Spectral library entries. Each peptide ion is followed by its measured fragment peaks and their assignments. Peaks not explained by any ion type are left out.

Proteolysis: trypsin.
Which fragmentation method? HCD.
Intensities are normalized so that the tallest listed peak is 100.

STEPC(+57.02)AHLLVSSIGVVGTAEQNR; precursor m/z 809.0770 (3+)
171.076	9	b2-H2O
175.118	6	y1
189.086	4	b2
258.144	4	int. SIG
289.160	4	y2
300.118	11	b3-H2O
345.175	4	int. SSIG
379.182	4	y7-H2O 2+
417.218	11	y3
428.716	4	y8-H2O 2+
546.261	16	y4
554.774	4	b10 2+
579.268	5	int. PC(+57.02)AHL
617.298	16	y5
632.803	4	b12-H2O 2+
692.353	7	int. PC(+57.02)AHLL
718.346	25	y6
726.858	5	b14 2+
757.356	10	y7-H2O
775.366	100	y7
783.303	4	b7
856.423	7	y8-H2O
874.435	50	y8
896.387	8	b8
973.503	11	y9
1009.474	13	b9
1012.510	5	y10-H2O
1030.524	39	y10
1108.541	16	b10
1195.576	5	b11
1264.597	10	b12-H2O
1282.610	5	b12
1452.711	11	b14
Confidence: high, 99%